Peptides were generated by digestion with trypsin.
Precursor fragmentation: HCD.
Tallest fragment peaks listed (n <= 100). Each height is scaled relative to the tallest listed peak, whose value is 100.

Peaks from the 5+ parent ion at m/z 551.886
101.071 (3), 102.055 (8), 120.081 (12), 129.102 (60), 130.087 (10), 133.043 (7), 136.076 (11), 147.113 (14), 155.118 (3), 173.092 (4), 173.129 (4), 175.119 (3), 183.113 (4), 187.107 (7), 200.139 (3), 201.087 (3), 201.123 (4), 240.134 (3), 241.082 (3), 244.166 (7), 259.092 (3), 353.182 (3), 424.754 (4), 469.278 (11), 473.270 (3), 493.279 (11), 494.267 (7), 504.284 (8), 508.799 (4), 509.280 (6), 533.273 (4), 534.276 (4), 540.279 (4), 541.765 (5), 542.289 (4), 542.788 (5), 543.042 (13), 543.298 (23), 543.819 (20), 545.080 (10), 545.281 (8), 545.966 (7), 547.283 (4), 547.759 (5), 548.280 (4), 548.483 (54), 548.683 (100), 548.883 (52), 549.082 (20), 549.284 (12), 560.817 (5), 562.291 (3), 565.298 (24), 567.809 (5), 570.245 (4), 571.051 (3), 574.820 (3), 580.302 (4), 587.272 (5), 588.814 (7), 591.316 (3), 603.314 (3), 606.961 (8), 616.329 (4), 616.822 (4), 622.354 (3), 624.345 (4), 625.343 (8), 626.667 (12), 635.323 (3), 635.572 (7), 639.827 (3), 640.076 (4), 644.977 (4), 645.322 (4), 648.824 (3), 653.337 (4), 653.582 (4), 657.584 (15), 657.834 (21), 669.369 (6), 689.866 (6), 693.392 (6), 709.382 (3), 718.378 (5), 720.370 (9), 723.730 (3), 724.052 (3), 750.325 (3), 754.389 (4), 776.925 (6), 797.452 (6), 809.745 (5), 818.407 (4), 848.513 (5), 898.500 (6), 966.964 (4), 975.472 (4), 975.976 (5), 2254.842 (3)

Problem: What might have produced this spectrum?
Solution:
- KAEEEYKLEKEEEISNLKAAFEK, probability 0.99

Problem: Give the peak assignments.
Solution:
102.06,immonium E
120.08,immonium F
129.10,y_1-18
130.09,y_1-17
136.08,immonium Y
147.11,y_1
183.11,b_2-17
200.14,b_2
494.27,y_4
504.28,y_9(2+)
545.97,y_14(3+)
547.28,y_5-18
548.28,parent-18(5+)
548.48,parent-17(5+)
548.68,parent-17(5+) 13C
548.88,parent-17(5+) 13C2
549.08,parent-17(5+) 13C3
560.82,y_10(2+)
565.30,y_5
570.25,b_5-17
587.27,b_5
616.33,y_11-18(2+)
616.82,y_11-17(2+)
625.34,y_11(2+)
626.67,y_16(3+)
669.37,y_17(3+)
689.87,y_12(2+)
693.39,y_6
723.73,y_18(3+)
750.33,b_6
754.39,y_13(2+)
809.75,y_20(3+)
818.41,b_13(2+)
966.96,b_16-17(2+)
975.47,b_16(2+)
975.98,b_16(2+) 13C

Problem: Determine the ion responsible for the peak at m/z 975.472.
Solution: m/z 975.472 is labelled b_16(2+), which refers to the first 16 residues (KAEEEYKLEKEEEISN), charge 2+.

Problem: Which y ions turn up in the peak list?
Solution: y1, y4, y5, y6, y9, y10, y11, y12, y13, y14, y16, y17, y18 and y20.

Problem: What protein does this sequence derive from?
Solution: Rho-associated protein kinase 1 (ROCK1, Q13464), residues 968 to 990.

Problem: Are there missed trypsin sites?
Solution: The number of missed sites is 4: after K1, K7, K10 and K18.